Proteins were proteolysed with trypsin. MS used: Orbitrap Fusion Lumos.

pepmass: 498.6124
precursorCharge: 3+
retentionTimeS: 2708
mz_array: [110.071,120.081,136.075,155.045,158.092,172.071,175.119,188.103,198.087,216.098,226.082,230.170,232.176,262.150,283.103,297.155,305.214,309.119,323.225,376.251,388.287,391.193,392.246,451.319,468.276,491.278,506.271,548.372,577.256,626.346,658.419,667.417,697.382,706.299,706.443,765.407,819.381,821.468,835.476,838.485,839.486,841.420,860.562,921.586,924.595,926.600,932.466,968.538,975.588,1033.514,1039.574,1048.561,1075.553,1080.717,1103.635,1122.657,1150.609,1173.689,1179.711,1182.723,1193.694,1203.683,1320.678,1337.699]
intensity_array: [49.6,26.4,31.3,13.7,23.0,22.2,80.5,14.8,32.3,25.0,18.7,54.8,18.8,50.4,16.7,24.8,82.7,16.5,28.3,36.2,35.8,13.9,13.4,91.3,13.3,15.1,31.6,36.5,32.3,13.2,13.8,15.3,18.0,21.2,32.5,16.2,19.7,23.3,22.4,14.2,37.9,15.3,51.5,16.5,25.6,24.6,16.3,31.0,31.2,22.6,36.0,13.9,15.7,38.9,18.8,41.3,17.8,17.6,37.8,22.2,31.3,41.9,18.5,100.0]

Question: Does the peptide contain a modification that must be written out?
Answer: Yes, the following: a TMTpro tag on the N-terminus.

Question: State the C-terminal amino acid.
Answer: Arginine (R).

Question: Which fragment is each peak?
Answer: 175.119 = y1 +R, 262.150 = y2 +S, 391.193 = y3 +E, 577.256 = y5 +GE, 706.299 = y6 +E, 819.381 = y7 +L, 932.466 = y8 +L, 1033.514 = y9 +T, 1103.635 = b7, 158.092 = y1-NH3, 658.419 = b3-NH3, 305.214 = whole tag

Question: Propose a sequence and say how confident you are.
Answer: [TMTpro]-RTLLEGEESR
Confidence: confident

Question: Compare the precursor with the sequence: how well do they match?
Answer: The m/z should be 498.6129 in theory, so the error is -1.1 ppm.

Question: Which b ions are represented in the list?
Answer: b7.

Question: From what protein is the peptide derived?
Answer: Keratin, type II cytoskeletal 1 (KRT1, P04264, Homo sapiens), residues 483 to 492.